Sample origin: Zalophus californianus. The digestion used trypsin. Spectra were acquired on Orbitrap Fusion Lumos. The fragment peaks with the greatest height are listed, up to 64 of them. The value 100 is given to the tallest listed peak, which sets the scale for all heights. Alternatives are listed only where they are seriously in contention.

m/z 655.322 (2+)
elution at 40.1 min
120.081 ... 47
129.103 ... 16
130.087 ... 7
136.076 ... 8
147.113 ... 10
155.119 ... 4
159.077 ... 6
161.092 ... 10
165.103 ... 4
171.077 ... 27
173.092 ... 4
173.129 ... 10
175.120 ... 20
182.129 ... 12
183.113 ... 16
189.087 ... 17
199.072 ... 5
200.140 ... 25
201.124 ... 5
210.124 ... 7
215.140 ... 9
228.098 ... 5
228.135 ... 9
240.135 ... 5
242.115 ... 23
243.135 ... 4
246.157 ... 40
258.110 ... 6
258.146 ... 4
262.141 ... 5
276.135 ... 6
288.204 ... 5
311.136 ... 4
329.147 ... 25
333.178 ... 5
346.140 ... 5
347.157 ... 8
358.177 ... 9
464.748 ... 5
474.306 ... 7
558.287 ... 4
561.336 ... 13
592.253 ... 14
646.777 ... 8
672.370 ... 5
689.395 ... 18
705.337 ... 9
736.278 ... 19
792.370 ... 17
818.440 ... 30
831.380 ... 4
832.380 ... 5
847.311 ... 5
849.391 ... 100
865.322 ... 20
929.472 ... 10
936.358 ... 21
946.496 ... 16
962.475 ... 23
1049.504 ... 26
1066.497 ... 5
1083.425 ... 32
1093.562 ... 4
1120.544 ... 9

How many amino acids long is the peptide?
11 residues in total.

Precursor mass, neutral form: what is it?
Taking the proton mass 1.00728 off the m/z and then multiplying by 2 gives 1308.629 Da.

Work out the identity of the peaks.
175.120	y1 +R
288.204	y2 +I
474.306	y4 +SV
561.336	y5 +S
689.395	y6 +Q
818.440	y7 +E
946.496	y8 +Q
1093.562	y9 +F
672.370	y6-NH3
929.472	y8-NH3
464.748	y8-H2O 2+
199.072	b2-H2O
346.140	b3-H2O
189.087	a2
120.081	immonium F

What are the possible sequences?
* ESFQEQSSVIR	99%
Probable co-eluting peptide: TSASIGSLC[Carbamidomethyl]ADAR/2 at m/z 654.82, with y2 246.157, b4 347.157, y5 592.253, y6 705.337, y7 792.370, y8 849.391, y9 962.475, y10 1049.504, y11 1120.544